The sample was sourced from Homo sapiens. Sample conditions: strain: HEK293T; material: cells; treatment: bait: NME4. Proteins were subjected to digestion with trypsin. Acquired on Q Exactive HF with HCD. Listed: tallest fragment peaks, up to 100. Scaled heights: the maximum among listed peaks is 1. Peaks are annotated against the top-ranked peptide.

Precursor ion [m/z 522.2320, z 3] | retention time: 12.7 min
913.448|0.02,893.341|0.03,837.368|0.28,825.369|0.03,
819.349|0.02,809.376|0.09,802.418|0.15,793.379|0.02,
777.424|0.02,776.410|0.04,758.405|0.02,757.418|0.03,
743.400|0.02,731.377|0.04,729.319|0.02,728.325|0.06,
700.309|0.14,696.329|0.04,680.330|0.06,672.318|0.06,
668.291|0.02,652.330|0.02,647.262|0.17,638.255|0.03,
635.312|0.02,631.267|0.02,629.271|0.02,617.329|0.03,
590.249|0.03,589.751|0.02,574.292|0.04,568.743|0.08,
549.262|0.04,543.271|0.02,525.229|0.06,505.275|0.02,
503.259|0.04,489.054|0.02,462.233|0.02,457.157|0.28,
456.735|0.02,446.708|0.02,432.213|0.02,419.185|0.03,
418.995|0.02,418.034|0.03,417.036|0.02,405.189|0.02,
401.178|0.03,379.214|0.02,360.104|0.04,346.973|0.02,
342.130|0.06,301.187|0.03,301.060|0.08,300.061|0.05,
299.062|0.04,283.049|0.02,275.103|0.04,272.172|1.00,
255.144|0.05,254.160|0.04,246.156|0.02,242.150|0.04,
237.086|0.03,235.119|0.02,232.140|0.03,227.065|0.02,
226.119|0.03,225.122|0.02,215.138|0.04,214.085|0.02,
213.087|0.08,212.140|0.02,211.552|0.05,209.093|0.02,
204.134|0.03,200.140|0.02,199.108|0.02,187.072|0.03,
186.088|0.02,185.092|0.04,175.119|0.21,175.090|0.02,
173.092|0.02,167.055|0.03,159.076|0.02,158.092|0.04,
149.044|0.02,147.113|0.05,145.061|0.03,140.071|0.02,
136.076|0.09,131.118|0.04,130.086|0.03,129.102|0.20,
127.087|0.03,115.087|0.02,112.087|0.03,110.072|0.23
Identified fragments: {"immonium H": 110.072, "immonium R-NH3": 112.087, "y1-NH3": 158.092, "y1": 175.119, "internal PD-CO": 185.092, "internal PD": 213.087, "b2-H2O": 227.065, "internal HP": 235.119, "y2-H2O": 254.160, "y2-NH3": 255.144, "y2": 272.172, "internal PDE": 342.130, "internal DED": 360.104, "b3": 401.178, "b7^2": 419.185, "internal PDED": 457.157, "b9^2": 525.229, "b10^2": 589.751, "b10^2+i": 590.249, "b5": 629.271, "y5": 631.267, "b11-H2O^2": 638.255, "b11^2": 647.262, "a6": 672.318, "b6": 700.309, "y6": 728.325, "a7": 809.376, "b7-H2O": 819.349, "b7": 837.368}
Putative IDs:
#1 (ac)-DSRPMAHPDEDPR (0.70)
Measured neutral mass: 1563.674 Da